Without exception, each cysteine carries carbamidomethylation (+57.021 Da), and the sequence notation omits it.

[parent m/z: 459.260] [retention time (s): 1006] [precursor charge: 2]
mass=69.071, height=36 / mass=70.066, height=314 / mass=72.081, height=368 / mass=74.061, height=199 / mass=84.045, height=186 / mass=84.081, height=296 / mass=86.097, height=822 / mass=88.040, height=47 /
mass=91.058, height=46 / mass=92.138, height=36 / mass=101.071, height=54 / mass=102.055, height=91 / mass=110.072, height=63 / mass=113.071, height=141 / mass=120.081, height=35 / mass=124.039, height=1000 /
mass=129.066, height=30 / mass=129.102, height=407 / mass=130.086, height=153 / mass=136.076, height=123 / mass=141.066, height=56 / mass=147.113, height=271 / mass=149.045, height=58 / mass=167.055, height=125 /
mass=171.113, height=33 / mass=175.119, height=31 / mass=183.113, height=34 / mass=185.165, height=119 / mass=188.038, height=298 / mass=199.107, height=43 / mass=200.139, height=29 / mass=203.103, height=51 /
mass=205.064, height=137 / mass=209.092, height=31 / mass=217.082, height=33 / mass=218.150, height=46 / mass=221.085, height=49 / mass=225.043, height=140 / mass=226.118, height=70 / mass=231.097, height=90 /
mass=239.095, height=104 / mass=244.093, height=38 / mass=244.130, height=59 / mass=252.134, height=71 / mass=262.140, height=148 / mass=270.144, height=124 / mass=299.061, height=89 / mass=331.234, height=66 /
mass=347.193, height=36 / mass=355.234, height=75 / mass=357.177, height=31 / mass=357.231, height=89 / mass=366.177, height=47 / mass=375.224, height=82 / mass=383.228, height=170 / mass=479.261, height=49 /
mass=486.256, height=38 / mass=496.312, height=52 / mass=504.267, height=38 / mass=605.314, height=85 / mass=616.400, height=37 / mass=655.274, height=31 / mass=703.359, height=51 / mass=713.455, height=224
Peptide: GM[+15.9949]PTAIIAK - 99%
Modifications: oxidation on M2 | Calculated monoisotopic mass: 916.5052 Da | Bond coverage: 5 of 8 | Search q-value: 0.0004 | Source protein: Transketolase 1 (tktA, C7GFA3) | Protein positions: 227-235 | Taxon: Roseburia intestinalis | Stretches of unproven order: G1-M2, T4-I6
Fragment matches:
147.113	y1
218.150	y2
331.234	y3
616.400	y6
713.455	y7
357.231	y7^2
205.064	b2
129.102	y1-18
130.086	y1-17
200.139	y2-18
141.066	b2-64
252.134	internal PTA-18
270.144	internal PTA
383.228	internal PTAI
496.312	internal PTAII
70.066	P immonium
74.061	T immonium
84.081	K-17 immonium
86.097	L/I immonium
Looks chimeric with: M[+15.9949]TDKYITEIDK, charge 3, m/z 458.23; its peaks: y2 262.140, y3 375.224, y4 504.267, y5 605.314, b5 655.274

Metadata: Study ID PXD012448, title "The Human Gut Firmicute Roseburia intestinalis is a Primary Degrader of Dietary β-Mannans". Source species: Roseburia intestinalis L1-82. Mid-exponential cultures; bead-beating lysis, TCA precipitation, SDS-PAGE cut into five slices, in-gel tryptic digestion, C18 ZipTip desalting; nanoLC-MS/MS on Q Exactive; MaxQuant label-free quantification. Conditions of this sample: strain: L1-82; genome: PRJNA30005; medium: YCFA with 0.5% acetylated galactoglucomannan; time: mid-exponential phase. Digestion of the proteins employed trypsin. How were the spectra acquired? On Q Exactive, using HCD.